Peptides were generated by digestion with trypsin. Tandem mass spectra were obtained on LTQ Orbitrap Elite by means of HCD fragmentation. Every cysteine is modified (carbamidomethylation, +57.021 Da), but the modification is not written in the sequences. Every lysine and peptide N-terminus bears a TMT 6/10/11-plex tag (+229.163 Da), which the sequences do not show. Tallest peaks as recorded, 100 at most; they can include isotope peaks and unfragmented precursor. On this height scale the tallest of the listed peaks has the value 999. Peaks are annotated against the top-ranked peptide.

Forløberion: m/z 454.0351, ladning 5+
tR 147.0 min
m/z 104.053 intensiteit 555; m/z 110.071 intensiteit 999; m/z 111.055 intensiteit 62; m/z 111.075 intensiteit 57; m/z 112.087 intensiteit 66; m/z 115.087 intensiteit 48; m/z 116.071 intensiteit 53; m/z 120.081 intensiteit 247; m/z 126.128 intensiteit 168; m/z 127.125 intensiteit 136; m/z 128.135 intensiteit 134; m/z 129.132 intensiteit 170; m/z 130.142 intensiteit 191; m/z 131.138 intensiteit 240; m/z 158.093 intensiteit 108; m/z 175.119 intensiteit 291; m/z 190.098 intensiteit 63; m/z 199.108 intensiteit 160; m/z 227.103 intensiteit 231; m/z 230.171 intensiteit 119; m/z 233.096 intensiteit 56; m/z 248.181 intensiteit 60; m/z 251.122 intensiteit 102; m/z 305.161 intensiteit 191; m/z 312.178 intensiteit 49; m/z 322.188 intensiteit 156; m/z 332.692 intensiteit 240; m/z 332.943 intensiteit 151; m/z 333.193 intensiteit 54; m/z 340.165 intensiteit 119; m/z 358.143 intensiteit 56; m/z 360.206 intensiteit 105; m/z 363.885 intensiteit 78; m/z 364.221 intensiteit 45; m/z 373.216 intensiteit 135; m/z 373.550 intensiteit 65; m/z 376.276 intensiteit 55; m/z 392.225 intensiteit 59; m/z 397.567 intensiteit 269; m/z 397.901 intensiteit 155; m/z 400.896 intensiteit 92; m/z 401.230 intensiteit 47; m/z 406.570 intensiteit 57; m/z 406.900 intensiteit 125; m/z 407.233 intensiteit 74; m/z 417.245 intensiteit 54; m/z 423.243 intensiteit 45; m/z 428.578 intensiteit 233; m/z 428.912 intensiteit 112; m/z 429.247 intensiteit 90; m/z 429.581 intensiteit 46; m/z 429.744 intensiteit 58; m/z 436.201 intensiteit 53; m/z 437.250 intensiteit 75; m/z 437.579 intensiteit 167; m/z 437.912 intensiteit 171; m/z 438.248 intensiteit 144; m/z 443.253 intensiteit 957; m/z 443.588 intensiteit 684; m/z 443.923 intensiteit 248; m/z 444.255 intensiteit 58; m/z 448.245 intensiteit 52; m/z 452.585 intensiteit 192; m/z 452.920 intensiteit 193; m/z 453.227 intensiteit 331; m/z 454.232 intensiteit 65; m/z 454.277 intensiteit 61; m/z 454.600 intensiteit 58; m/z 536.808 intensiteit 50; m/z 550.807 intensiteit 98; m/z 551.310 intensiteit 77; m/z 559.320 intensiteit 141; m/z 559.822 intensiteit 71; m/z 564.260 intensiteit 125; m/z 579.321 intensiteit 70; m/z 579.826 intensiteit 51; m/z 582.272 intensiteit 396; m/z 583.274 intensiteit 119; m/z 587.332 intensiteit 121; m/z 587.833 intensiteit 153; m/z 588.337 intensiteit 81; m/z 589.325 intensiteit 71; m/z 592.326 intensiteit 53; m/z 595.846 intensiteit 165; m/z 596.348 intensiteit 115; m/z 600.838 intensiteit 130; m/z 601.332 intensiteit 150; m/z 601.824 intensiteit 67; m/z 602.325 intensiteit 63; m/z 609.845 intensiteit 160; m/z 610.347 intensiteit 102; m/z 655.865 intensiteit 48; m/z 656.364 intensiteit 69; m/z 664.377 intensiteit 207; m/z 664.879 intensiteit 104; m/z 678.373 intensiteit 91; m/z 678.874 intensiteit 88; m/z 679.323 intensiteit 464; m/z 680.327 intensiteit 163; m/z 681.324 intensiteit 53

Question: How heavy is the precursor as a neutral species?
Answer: The neutral mass is 2265.139 Da, from (m/z − 1.00728) × 5.

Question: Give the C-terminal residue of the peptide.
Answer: Arginine (R).

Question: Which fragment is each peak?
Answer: 104.053 = immonium M | 110.071 = immonium H | 111.075 = immonium H M+1 | 112.087 = immonium R-NH3 | 120.081 = immonium F | 126.128 = reporter | 127.125 = reporter | 128.135 = reporter | 129.132 = reporter | 130.142 = reporter | 131.138 = reporter | 158.093 = y1-NH3+ | 175.119 = y1+ | 199.108 = internal TP | 227.103 = internal PE | 230.171 = whole tag | 233.096 = internal MT | 305.161 = y2-NH3+ | 322.188 = y2+ | 340.165 = y5++ | 358.143 = internal PEM | 360.206 = b4++ | 373.216 = b7+++ | 373.550 = b7+++ M+1 | 406.900 = b8+++ | 407.233 = b8+++ M+1 | 436.201 = y3-NH3+ | 550.807 = b7-NH3++ | 551.310 = b7-NH3++ M+1 | 559.320 = b7++ | 559.822 = b7++ M+1 | 564.260 = y4-H2O+ | 582.272 = y4+ | 583.274 = y4+ M+1 | 600.838 = b8-H2O++ | 601.332 = b8-NH3++ | 609.845 = b8++ | 610.347 = b8++ M+1 | 678.373 = b9++ | 678.874 = b9++ M+1 | 679.323 = y5+ | 680.327 = y5+ M+1 | 681.324 = y5+ M+2

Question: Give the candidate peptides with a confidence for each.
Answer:
#1 ARFDRLETHMTPEMFR - 0.99